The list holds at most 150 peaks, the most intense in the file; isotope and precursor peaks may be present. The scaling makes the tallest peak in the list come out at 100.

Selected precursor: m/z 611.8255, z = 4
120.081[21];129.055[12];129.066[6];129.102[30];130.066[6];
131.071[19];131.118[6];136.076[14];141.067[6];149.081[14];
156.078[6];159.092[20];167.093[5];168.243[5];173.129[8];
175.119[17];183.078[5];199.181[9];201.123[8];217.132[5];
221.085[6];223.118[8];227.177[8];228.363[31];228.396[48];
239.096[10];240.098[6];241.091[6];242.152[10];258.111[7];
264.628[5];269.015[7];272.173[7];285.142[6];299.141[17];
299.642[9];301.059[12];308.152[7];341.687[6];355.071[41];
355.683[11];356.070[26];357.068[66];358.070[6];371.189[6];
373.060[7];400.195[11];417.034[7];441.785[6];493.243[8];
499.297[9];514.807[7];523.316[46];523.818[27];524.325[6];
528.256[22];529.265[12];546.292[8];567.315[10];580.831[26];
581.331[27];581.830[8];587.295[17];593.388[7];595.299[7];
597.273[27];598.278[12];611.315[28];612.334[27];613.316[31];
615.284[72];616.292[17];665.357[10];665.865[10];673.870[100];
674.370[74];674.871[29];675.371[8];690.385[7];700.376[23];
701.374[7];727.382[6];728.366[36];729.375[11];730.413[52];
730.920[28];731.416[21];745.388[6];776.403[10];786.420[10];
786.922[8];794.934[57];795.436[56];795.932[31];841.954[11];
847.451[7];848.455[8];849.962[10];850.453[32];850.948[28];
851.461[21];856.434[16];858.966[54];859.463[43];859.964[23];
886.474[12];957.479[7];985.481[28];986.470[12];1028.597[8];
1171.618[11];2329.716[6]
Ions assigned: 175.119 (y1 +R); 499.297 (y4 +PNL); 441.785 (y7++ +VKR); 523.316 (y8++ +Y); 580.831 (y9++ +D); 673.870 (y10++ +W); 730.413 (y11++ +I); 794.934 (y12++ +E); 858.966 (y13++ +Q); 400.195 (b3 +RNE); 528.256 (b4 +Q); 264.628 (b4++); 615.284 (b5 +S); 308.152 (b5++); 728.366 (b6 +L); 856.434 (b7 +Q); 985.481 (b8 +E); 493.243 (b8++); 1028.597 (y8-NH3); 514.807 (y8-NH3++); 665.357 (y10-NH3++); 786.420 (y12-NH3++); 849.962 (y13-H2O++); 850.453 (y13-NH3++); 597.273 (b5-H2O); 299.141 (b5-H2O++); 355.683 (b6-H2O++); 587.295 (a5); 700.376 (a6); 957.479 (a8); 173.129 (int SL-CO); 201.123 (int SL); 240.098 (int EQ-H2O); 242.152 (int LQ); 258.111 (int EQ); 136.076 (Y immonium); 159.092 (W immonium); 299.642 (b5-H2O++ isotope); 523.818 (y8++ isotope); 524.325 (y8++ 2nd isotope); 581.331 (y9++ isotope); 581.830 (y9++ 2nd isotope); 598.278 (b5-H2O isotope); 616.292 (b5 isotope); 665.865 (y10-NH3++ isotope); 674.370 (y10++ isotope); 674.871 (y10++ 2nd isotope); 675.371 (y10++ 3rd isotope); 701.374 (a6 isotope); 729.375 (b6 isotope); 730.920 (y11++ isotope); 731.416 (y11++ 2nd isotope); 786.922 (y12-NH3++ isotope); 795.436 (y12++ isotope); 795.932 (y12++ 2nd isotope); 850.948 (y13-NH3++ isotope); 859.463 (y13++ isotope); 859.964 (y13++ 2nd isotope)
Match: RNEQSLQEIWDYVKRPNLR (confidence 99%)
Modifications: none; Chemical formula: C107H170N34O32; Mass error: +0.3 ppm; Share of listed intensity explained: 65%; Cleavages seen: 12 of 18; Source protein: LINE-1 retrotransposable element ORF1 protein (L1RE1, Q9UN81); Neutral mass: 2443.273 Da; Order not shown by the fragments: R1-E3, V13-R15, P16-L18

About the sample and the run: The study covers Homo sapiens and Mus musculus. Sample details: material: differentiated dopaminergic neurons. Digestion enzyme: trypsin. For these measurements the instrument was Orbitrap Exploris 480 and fragmentation was done by HCD.